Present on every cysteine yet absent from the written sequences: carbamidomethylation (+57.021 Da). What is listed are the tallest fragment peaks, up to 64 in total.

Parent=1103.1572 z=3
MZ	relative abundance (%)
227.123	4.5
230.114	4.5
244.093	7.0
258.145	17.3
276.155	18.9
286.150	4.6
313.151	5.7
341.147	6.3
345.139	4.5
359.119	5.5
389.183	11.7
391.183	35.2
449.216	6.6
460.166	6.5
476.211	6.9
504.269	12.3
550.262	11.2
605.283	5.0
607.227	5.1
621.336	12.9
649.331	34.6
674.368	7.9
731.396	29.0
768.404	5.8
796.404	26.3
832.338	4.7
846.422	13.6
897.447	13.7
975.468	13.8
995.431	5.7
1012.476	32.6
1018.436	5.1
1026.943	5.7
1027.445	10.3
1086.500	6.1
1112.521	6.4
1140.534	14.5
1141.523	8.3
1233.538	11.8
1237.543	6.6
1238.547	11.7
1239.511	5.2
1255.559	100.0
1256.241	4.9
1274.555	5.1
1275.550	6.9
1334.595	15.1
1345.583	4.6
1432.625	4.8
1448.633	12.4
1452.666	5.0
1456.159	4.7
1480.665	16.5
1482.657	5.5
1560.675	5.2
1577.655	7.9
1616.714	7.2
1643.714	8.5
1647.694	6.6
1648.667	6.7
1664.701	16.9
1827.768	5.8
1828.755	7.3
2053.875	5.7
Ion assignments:
ion	m/z
y2 +EK	276.16
y3 +D	391.18
y4 +I	504.27
y6 +GL	674.37
y7 +G	731.40
y8 +D	846.42
y9 +E	975.47
y11 +EE	1233.54
y12 +T	1334.60
y13 +N	1448.63
y14 +E	1577.66
y15 +S	1664.70
y16 +Y	1827.77
y18²⁺ +PQ	1026.94
b2 +RE	286.15
b3 +Y	449.22
b4 +T	550.26
b5 +V	649.33
b6 +F	796.40
b7 +T	897.45
b8 +D	1012.48
b9 +Q	1140.53
b10 +D	1255.56
b12 +PQ	1480.67
b13 +Y	1643.71
y2-H2O	258.15
y10-H2O	1086.50
y14-NH3	1560.68
y15-NH3	1647.69
y18-NH3²⁺	1018.44
b8-NH3	995.43
b10-H2O	1237.54
b10-NH3	1238.55
a5	621.34
a6	768.40
a12	1452.67
int DQ	244.09
int QDP	341.15
int TDQ	345.14
int DQD	359.12
int PQY	389.18
int TDQD	460.17
int PQYS	476.21
y18²⁺ iso1	1027.45
y16 iso1	1828.76
Peptide: REYTVFTDQDPQYSENTEEEDGGLIDEK 0.99
Modified residues: none
Theoretical neutral mass: 3306.4324 Da
Precursor mass error: +5.2 ppm
Intensity explained: 86%
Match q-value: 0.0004
From protein: Endoplasmic reticulum lectin 1 (CELE_Y105E8A.2, Q9NF22)
Order not fixed by the main ion series: R1-E2, P11-Q12, G23-L24, E27-K28

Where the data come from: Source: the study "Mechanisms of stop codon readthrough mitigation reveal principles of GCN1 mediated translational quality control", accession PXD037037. Organisms in this study: Caenorhabditis elegans and Homo sapiens. Proteins were subjected to digestion with trypsin. Instrument and fragmentation method: Q Exactive HF, HCD.